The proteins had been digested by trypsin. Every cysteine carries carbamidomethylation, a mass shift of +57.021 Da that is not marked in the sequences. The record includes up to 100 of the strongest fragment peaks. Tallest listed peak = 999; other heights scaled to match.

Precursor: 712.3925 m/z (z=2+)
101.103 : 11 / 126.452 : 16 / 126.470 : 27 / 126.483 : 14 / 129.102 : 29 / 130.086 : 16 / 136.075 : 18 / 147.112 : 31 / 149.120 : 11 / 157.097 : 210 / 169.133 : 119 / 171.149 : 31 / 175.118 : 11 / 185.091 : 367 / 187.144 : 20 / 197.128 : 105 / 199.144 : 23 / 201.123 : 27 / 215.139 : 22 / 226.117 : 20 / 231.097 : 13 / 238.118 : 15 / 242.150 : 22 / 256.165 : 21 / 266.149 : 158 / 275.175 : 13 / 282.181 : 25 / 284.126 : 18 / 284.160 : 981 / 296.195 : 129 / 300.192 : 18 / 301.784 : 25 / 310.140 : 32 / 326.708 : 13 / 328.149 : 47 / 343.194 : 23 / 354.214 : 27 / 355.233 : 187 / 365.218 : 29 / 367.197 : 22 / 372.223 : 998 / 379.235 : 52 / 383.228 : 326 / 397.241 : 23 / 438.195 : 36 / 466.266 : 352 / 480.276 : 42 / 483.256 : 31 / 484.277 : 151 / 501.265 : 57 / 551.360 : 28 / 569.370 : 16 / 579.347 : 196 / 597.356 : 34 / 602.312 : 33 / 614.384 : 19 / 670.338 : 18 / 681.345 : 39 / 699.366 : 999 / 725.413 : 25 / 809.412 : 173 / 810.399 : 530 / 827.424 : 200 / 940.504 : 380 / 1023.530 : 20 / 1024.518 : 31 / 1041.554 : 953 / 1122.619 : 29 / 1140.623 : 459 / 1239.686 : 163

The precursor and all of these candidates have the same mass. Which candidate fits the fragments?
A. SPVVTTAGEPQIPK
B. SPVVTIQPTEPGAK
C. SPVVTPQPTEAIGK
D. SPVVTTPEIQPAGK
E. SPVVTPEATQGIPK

B fits best. Looking at matched b and y ions, we get 9 for A, 16 for B, 9 for C, 11 for D and 9 for E.

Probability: 0.99
What each peak is:
129.102 y1-H2O+
130.086 y1-NH3+
147.112 y1+
157.097 a2+
169.133 internal PV-CO
171.149 internal VV-CO
185.091 b2+
187.144 internal TI-CO
197.128 internal PV
199.144 internal VV
201.123 y2-NH3+
215.139 internal TI
226.117 internal QP
231.097 internal TE
242.150 internal IQ
256.165 a3+
266.149 b3-H2O+
282.181 internal VVT-H2O
284.160 b3+
296.195 internal PVV
300.192 internal VVT
310.140 internal PTE-H2O
328.149 internal PTE
343.194 internal TIQ
354.214 y4-H2O+
355.233 a4+
365.218 b4-H2O+
372.223 y4+
383.228 b4+
397.241 internal PVVT
466.266 b5-H2O+
483.256 y5-H2O+
484.277 b5+
501.265 y5+
579.347 b6-H2O+
597.356 b6+
602.312 y6+
699.366 y7+
725.413 b7+
809.412 y8-H2O+
810.399 y8-NH3+
827.424 y8+
940.504 y9+
1041.554 y10+
1122.619 y11-H2O+
1140.623 y11+
1239.686 y12+